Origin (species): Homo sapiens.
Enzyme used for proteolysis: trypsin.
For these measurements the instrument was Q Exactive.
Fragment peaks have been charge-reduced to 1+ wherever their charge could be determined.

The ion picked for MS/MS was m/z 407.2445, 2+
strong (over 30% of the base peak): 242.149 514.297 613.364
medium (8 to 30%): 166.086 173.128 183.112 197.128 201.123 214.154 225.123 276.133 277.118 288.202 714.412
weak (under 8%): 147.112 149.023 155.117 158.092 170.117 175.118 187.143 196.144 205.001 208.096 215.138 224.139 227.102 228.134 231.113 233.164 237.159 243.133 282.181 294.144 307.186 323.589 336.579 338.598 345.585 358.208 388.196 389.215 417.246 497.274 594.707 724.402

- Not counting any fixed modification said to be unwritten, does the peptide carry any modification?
  None.

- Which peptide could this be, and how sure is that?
  #1 VTVPELR (prob. 99%)

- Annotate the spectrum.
  y1-NH3 158.092, a2 173.128, y1 175.118, b2-H2O 183.112, internal VP 197.128, b2 201.123, internal EL-CO 215.138, internal EL-H2O 225.123, internal PE 227.102, internal EL 243.133, b3-H2O 282.181, y2 288.202, y5(2+) 307.186, y3 417.246, y4-NH3 497.274, y4 514.297, y5 613.364, y6 714.412

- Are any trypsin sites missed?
  There are none.